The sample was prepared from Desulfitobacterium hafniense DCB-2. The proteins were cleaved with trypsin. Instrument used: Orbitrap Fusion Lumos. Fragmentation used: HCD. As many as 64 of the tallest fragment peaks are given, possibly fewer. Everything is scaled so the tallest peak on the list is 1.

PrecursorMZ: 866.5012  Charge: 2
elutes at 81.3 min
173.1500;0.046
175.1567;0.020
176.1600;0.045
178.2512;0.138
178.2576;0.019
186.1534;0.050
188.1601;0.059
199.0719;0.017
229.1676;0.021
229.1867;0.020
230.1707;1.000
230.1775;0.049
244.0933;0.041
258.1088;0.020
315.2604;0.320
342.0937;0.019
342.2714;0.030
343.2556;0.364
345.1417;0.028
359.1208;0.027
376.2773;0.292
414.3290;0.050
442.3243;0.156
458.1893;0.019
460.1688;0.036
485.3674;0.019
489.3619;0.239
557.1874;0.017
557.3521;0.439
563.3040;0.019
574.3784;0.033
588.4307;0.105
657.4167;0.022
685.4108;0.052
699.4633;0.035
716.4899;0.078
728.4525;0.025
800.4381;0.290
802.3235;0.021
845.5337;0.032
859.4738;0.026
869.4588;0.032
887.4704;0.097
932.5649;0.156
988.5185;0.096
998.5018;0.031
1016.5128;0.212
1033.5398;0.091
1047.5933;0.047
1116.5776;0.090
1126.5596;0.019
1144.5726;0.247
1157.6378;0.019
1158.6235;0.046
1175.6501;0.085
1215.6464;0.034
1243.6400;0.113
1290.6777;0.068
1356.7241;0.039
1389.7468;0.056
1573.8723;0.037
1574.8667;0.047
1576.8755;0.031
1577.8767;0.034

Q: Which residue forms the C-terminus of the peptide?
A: Lysine, i.e. K.

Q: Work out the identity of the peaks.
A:
m/z 376.2773: y1+
m/z 489.3619: y2+
m/z 588.4307: y3+
m/z 716.4899: y4+
m/z 845.5337: y5+
m/z 932.5649: y6+
m/z 1047.5933: y7+
m/z 1175.6501: y8+
m/z 1290.6777: y9+
m/z 1389.7468: y10+
m/z 343.2556: b1+
m/z 442.3243: b2+
m/z 557.3521: b3+
m/z 685.4108: b4+
m/z 800.4381: b5+
m/z 887.4704: b6+
m/z 1016.5128: b7+
m/z 1144.5726: b8+
m/z 1243.6400: b9+
m/z 1356.7241: b10+
m/z 699.4633: y4-NH3+
m/z 1157.6378: y8-H2O+
m/z 1158.6235: y8-NH3+
m/z 869.4588: b6-H2O+
m/z 998.5018: b7-H2O+
m/z 1126.5596: b8-H2O+
m/z 315.2604: a1+
m/z 414.3290: a2+
m/z 657.4167: a4+
m/z 859.4738: a6+
m/z 988.5185: a7+
m/z 1116.5776: a8+
m/z 1215.6464: a9+
m/z 244.0933: int(DQ)
m/z 258.1088: int(EQ)
m/z 345.1417: int(SEQ)
m/z 359.1208: int(DQD)
m/z 458.1893: int(VDQD)
m/z 460.1688: int(QDSE)
m/z 230.1707: whole tag

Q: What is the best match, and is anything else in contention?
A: {"[+229.1629]-IVDQDSEQVLK[+229.1629]": "secure"}

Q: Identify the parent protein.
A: Flagellar protein FlaG protein (Dhaf_4161, B8FTS7), residues 89 to 99.